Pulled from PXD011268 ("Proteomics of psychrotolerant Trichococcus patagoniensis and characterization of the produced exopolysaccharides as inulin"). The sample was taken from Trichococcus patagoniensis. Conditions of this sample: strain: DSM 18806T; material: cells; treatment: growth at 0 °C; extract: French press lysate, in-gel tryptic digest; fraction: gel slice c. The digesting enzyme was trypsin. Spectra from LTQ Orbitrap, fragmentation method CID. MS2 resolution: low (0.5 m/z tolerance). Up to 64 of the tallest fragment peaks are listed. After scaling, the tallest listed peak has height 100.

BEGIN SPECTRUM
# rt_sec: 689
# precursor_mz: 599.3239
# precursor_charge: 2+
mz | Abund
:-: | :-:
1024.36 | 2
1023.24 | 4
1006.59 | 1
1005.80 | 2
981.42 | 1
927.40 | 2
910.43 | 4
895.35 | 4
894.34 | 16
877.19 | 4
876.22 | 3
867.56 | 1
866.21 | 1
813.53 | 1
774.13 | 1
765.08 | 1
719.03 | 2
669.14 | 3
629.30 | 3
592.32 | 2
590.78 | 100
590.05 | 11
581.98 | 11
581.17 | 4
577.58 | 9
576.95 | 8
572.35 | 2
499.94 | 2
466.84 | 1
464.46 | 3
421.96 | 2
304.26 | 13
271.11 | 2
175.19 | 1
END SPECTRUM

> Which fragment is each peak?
{"y(2)": 304.26, "y(8)++": 464.46, "b(9)": 894.34, "b(10)": 1023.24, "y(5)-NH3": 629.30, "y(8)-NH3": 910.43, "b(7)-NH3": 592.32, "b(9)-H2O": 876.22, "b(9)-NH3": 877.19, "a(7)": 581.17, "precursor-H2O++": 590.05, "b(9) 13C": 895.35, "b(10) 13C": 1024.36}

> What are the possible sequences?
QAAPALGREER, probability 99%

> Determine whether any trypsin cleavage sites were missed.
1; cleavage was missed after R8.